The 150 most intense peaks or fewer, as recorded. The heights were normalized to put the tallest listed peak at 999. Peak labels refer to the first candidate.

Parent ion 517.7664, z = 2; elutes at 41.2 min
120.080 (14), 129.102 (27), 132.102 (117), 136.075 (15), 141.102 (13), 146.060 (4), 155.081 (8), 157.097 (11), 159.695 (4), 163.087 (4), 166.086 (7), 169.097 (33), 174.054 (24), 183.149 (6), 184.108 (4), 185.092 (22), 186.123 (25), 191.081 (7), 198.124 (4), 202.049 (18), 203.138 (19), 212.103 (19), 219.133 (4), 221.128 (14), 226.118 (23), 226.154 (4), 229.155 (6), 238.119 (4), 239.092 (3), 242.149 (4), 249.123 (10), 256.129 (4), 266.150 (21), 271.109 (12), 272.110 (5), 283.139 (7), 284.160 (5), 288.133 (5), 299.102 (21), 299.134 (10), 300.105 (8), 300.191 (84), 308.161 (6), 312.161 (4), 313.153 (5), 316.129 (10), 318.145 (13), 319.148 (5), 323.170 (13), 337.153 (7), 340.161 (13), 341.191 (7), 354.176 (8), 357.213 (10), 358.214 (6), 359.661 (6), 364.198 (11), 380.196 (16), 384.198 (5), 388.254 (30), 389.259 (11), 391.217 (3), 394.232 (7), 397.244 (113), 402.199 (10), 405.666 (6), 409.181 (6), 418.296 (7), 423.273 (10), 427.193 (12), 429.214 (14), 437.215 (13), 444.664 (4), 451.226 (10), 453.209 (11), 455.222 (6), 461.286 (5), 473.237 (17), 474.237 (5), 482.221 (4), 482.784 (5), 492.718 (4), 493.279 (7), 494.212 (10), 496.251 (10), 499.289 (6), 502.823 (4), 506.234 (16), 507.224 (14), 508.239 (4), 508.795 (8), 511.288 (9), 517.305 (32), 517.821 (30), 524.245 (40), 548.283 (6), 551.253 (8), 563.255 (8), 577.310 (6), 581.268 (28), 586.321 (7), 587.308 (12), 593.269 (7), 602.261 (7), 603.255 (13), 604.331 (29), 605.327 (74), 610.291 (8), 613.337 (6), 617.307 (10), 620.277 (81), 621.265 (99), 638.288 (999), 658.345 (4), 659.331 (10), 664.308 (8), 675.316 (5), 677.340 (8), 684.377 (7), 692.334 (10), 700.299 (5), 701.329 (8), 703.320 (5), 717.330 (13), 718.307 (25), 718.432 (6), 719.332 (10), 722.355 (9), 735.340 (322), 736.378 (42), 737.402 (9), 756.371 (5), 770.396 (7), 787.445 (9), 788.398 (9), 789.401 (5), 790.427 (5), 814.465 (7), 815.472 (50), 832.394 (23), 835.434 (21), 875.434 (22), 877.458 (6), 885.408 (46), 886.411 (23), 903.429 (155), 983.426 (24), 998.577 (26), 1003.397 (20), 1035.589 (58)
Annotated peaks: 132.102: y1 | 203.138: y2 | 300.191: y3 | 397.244: y4 | 511.288: y6 | 185.092: b2 | 299.134: b3 | 453.209: b5 | 524.245: b6 | 581.268: b7 | 638.288: b8 | 735.340: b9 | 832.394: b10 | 903.429: b11 | 506.234: b6-H2O | 507.224: b6-NH3 | 563.255: b7-H2O | 620.277: b8-H2O | 621.265: b8-NH3 | 717.330: b9-H2O | 157.097: a2 | 496.251: a6 | 610.291: a8 | 875.434: a11 | 141.102: int. PA-CO | 155.081: int. PG | 169.097: int. PA | 184.108: int. PN-CO | 212.103: int. PN | 226.118: int. PGA | 266.150: int. PPA | 283.139: int. PGAG | 323.170: int. GPPA | 340.161: int. NPGA | 437.215: int. PNPGA
Best hit: SPNPGAGGPPAL, probability 98%
Elemental formula: C45H71N13O15
Precursor mass error: -1.0 ppm
Share of listed intensity explained: 64%
Cleavages seen: 9 of 11
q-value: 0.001
From protein: DNA topoisomerase 3-alpha (TOP3A, Q13472)
Organism: Homo sapiens
Precursor neutral mass: 1033.518 Da

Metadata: Sample source (organism): Homo sapiens. Sample conditions: strain: C1R.B*07:02; material: B-lymphoblastoid cells; genotype: transfected with HLA-B*07:02; treatment: uninfected; extract: HLA class I peptides immunopurified with W6/32 antibody; fraction: pool 1. These are peptides measured without any protease digest. Tandem mass spectra were obtained on Q Exactive.